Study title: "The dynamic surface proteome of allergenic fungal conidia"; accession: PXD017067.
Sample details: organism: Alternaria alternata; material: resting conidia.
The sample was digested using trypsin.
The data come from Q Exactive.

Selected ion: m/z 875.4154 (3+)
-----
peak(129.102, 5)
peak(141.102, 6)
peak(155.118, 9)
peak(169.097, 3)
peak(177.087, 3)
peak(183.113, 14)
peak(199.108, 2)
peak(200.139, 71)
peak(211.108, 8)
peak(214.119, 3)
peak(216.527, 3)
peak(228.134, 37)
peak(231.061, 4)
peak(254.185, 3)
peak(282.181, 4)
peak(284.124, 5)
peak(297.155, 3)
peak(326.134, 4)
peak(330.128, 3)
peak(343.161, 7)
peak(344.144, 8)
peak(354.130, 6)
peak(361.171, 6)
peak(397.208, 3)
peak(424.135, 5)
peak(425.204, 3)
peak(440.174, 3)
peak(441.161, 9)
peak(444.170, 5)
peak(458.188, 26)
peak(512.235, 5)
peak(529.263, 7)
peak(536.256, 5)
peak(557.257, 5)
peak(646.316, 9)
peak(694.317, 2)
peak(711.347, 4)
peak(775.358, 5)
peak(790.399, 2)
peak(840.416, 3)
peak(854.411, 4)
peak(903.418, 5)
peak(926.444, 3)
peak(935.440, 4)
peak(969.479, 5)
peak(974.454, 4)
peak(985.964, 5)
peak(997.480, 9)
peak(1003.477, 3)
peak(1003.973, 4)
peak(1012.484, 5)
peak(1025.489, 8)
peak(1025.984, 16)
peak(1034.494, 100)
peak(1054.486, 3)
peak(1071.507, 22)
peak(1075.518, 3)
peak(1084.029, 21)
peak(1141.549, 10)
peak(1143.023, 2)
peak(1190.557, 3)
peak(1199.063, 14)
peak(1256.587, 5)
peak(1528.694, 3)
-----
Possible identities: {"NLDDVPTGQRGNTGGAPAQEREPSSA": "99%"}
Chemical formula: C105H170N36O43
Theoretical neutral mass: 2623.2222 Da
Intensity explained: 79%
Protein match: Uncharacterized protein (AA0117_g4540, A0A177DGJ5)
Neutral mass: 2623.224 Da
Order taken from the database: N1-L2, G8-R10, G11-T13, G14-A16, R21-E22, P23-S24, S25-A26
Ion assignments: 141.102 int(AP-CO); 169.097 int(AP); 177.087 y2+; 199.108 int(PT); 200.139 a2+; 211.108 b2-NH3+; 228.134 b2+; 231.061 int(DD); 297.155 int(PAQ); 326.134 b3-NH3+; 330.128 int(DDV); 343.161 b3+; 344.144 int(LDD); 361.171 y4+; 440.174 b4-H2O+; 441.161 b4-NH3+; 458.188 b4+; 529.263 a5+; 536.256 y10++; 557.257 b5+; 646.316 y6+; 775.358 y7+; 903.418 y8+; 926.444 y19-H2O++; 935.440 y19++; 974.454 y9+; 985.964 y20++; 1025.489 y21-H2O++; 1025.984 y21-NH3++; 1034.494 y21++; 1054.486 y10-NH3+; 1071.507 y10+; 1075.518 y22-NH3++; 1084.029 y22++; 1141.549 y23++; 1199.063 y24++; 1256.587 y13+; 1528.694 y16+